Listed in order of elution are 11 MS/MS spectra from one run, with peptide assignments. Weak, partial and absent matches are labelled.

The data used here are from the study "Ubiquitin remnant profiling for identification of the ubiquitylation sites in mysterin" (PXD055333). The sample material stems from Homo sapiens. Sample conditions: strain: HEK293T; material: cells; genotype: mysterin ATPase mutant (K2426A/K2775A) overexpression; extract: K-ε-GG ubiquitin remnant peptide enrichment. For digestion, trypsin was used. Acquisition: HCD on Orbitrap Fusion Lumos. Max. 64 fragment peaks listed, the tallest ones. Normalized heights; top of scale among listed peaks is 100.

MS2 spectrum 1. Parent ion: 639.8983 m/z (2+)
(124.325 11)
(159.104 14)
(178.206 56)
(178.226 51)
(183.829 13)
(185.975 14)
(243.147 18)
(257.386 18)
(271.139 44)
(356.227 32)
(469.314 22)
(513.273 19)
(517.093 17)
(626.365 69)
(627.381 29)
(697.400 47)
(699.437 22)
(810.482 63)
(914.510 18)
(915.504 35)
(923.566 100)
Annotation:
356.23: b2
469.31: b3
626.37: y5
697.40: y6
810.48: y7
923.57: y8
Call: IK(+114.04)IIAPPERK
How sure: 0.90
Calculated mass: 1277.7820 Da
Error: +0.1 ppm
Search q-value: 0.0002

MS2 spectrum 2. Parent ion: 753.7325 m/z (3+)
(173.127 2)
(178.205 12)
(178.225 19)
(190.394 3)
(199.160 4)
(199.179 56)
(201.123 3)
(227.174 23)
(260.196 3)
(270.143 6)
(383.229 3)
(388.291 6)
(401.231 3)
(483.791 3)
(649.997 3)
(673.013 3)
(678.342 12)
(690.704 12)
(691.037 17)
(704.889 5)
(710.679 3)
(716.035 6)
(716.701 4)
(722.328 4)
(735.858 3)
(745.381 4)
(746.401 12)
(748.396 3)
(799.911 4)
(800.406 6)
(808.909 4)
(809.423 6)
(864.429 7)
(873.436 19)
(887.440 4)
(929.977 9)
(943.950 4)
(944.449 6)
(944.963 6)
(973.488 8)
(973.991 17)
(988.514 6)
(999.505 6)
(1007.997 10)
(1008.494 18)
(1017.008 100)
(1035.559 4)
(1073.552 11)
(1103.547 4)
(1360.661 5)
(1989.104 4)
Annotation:
173.13: internal IS-CO
199.18: a2
201.12: internal IS
227.17: b2
260.20: y2
383.23: b4-H2O
388.29: y3
678.34: y17^3+
716.04: y18^3+
746.40: y7
748.40: b12-H2O^2+
799.91: y13-H2O^2+
800.41: y13-NH3^2+
808.91: y13^2+
864.43: y14-H2O^2+
873.44: y14^2+
929.98: y15^2+
973.49: y16^2+
973.99: y16^2+ 13C
1008.00: y17-H2O^2+
1008.49: y17-NH3^2+
1017.01: y17^2+
1073.55: y18^2+
1360.66: y11
Call: IISSIEQKEENK(+114.04)GGEDKLK
How sure: 0.95
Calculated mass: 2258.1754 Da
Error: +0.1 ppm
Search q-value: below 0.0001
Source protein: 14-3-3 protein epsilon (YWHAE, P62258)

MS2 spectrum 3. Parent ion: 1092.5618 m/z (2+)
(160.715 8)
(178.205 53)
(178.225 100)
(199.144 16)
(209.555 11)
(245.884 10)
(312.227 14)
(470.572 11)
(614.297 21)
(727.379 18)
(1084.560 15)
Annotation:
199.14: b2
312.23: b3
614.30: y5
727.38: y6
Call: VVIFQQEQENK(+114.04)IQSHSR
How sure: 0.90
Calculated mass: 2183.1083 Da
Error: +0.3 ppm
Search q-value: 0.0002
Source protein: Serine/threonine-protein phosphatase 2A 55 kDa regulatory subunit B alpha isoform (PPP2R2A, P63151)

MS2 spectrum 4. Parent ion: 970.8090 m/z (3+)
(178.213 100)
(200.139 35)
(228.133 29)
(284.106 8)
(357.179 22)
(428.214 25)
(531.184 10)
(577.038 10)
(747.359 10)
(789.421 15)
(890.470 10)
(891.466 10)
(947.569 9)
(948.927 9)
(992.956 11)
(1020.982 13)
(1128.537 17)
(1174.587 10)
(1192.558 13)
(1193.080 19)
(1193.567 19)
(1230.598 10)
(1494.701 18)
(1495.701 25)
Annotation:
200.14: a2
228.13: b2
357.18: b3
428.21: b4
789.42: y7
890.47: y8
891.47: y8 13C
1020.98: y18^2+
1192.56: y21^2+
1230.60: y10-NH3
1494.70: y12
1495.70: y12 13C
Call: NLEAVETLGSTSTIC(+57.02)SDK(+114.04)TGTLTQNR
How sure: 0.90
Calculated mass: 2909.4036 Da
Error: +0.5 ppm
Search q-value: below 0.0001

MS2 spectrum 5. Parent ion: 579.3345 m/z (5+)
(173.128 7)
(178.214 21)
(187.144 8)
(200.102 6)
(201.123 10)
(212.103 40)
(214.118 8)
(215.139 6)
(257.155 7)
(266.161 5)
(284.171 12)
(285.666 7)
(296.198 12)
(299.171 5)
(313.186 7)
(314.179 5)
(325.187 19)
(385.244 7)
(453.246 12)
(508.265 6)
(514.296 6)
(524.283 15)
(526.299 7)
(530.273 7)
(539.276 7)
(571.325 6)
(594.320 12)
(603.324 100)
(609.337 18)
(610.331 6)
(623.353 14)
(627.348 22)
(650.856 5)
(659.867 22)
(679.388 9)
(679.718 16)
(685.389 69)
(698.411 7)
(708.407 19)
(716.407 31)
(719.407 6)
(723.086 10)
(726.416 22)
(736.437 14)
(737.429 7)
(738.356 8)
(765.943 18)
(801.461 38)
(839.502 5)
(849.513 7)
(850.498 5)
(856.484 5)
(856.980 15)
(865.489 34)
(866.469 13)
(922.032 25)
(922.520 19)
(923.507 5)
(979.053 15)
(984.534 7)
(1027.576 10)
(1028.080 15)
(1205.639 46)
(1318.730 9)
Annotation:
173.13: a2
187.14: internal TI-CO
200.10: internal AQ
201.12: b2
212.10: internal PN
214.12: internal GGV
215.14: internal TI
266.16: y2-H2O
284.17: y2
296.20: b3-H2O
299.17: internal QAV
313.19: internal IAQ
325.19: internal LPN
385.24: b4
453.25: internal PNIQ
508.27: y4
524.28: internal PNIQA
594.32: y9-H2O^2+
603.32: y9^2+
609.34: b7-H2O
623.35: internal PNIQAV
627.35: b7
650.86: y10-H2O^2+
659.87: y10^2+
685.39: y17^3+
708.41: b8-H2O
716.41: y11^2+
723.09: y18^3+
726.42: b8
738.36: y6
765.94: y12^2+
801.46: y13^2+
839.50: b9
856.48: y14-H2O^2+
856.98: y14-NH3^2+
865.49: y14^2+
922.03: y15^2+
979.05: y16^2+
1027.58: y17^2+
1028.08: y17^2+ 13C
1205.64: y9
1318.73: y10
Call: VTIAQGGVLPNIQAVLLPK(+114.04)KTESHHK
How sure: 0.70
Could also be: VTIAQGGVLPNIQAVLLPKK(+114.04)TESHHK (0.30)
Positional isomers that this scan does not fully resolve.

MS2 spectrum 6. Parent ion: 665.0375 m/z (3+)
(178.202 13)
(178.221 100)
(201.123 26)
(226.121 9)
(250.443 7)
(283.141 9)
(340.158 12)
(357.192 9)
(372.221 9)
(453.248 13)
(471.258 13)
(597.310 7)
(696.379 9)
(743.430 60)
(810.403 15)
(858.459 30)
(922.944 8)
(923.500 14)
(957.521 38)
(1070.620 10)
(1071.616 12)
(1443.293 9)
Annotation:
201.12: a2
226.12: internal PQ
372.22: y7^2+
453.25: b3-H2O
471.26: b3
696.38: b5
743.43: y7
810.40: b6
858.46: y8
923.50: b7
957.52: y9
1070.62: y10
1071.62: y10 13C
Call: DIK(+114.04)PQNLLVDPDTAVLK
How sure: 0.90
Calculated mass: 1992.0892 Da
Error: +0.8 ppm
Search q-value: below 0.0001
Source protein: Glycogen synthase kinase-3 alpha (GSK3A, P49840)

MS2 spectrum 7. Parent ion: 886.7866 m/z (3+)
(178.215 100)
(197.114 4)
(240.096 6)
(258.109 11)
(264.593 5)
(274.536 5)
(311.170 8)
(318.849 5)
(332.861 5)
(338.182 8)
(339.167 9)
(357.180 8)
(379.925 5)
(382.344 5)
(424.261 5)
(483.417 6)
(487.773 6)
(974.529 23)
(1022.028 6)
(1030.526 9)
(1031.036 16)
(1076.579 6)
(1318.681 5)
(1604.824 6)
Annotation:
240.10: b2-H2O
258.11: b2
338.18: y2
339.17: b3-H2O
357.18: b3
487.77: y8^2+
974.53: y8
1022.03: y17-NH3^2+
1030.53: y17^2+
1031.04: y17^2+ 13C
1604.82: y13
Call: EQVLEPMLNGTEK(+114.04)TPPLITDYR
How sure: 0.90
Calculated mass: 2657.3371 Da
Error: +0.3 ppm
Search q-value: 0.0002
Source protein: DNA topoisomerase 2-alpha (TOP2A, P11388)

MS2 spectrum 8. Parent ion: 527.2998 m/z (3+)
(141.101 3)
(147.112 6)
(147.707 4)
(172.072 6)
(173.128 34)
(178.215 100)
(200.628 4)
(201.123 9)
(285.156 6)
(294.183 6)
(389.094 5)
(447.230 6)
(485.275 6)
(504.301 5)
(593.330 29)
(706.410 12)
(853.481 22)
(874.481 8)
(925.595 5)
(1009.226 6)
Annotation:
147.11: y1
172.07: internal GN
173.13: a2
201.12: b2
285.16: internal LGN
294.18: y2
485.28: b5
593.33: y5
706.41: y6
853.48: y7
874.48: b7
Call: SLGNIK(+114.04)FIGELFK
How sure: 0.85
Could also be: SIGNIK(+114.04)FIGELFK (0.15)
I/L variants: identical fragment masses.
Calculated mass: 1578.8770 Da
Error: +0.4 ppm

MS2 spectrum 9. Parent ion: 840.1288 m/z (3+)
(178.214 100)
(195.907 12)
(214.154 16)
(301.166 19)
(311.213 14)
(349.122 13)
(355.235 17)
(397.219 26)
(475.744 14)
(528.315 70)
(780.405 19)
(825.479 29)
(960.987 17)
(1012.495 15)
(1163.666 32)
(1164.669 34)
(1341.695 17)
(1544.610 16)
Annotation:
214.15: a2
355.24: b3
397.22: internal PGK(+114.04)
528.32: y4
825.48: y7
1163.67: y11
1164.67: y11 13C
Call: QILLGPNTGLSGGM(+15.99)PGALPSLPGK(+114.04)I
How sure: 0.60
Could also be: none of these (0.40)

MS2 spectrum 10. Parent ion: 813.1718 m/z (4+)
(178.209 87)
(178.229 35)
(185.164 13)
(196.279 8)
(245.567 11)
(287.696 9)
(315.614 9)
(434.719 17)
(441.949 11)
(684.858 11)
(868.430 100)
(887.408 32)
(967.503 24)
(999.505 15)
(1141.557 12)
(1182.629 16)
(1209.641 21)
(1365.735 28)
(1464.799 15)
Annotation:
185.16: a2
434.72: y7^2+
868.43: y7
887.41: b8
967.50: y8
1182.63: b23-H2O^2+
1209.64: y9
1365.74: y11
1464.80: y12
Call: VIMGEEVEPVGLMTGSGVVGVK(+114.04)VPQFSFSR
How sure: 0.60
Could also be: none of these (0.40)

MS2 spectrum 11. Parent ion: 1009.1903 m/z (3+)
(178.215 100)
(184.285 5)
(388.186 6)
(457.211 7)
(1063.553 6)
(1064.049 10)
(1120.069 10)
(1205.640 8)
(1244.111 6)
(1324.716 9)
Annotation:
388.19: b3
457.21: b4-H2O
1063.55: y17^2+
1064.05: y17^2+ 13C
1120.07: y18^2+
1324.72: y10
Call: (+42.01)-MITSAAGIISLLDEDEPQLK(+114.04)EFALHK
How sure: 0.55
Could also be: none of these (0.45)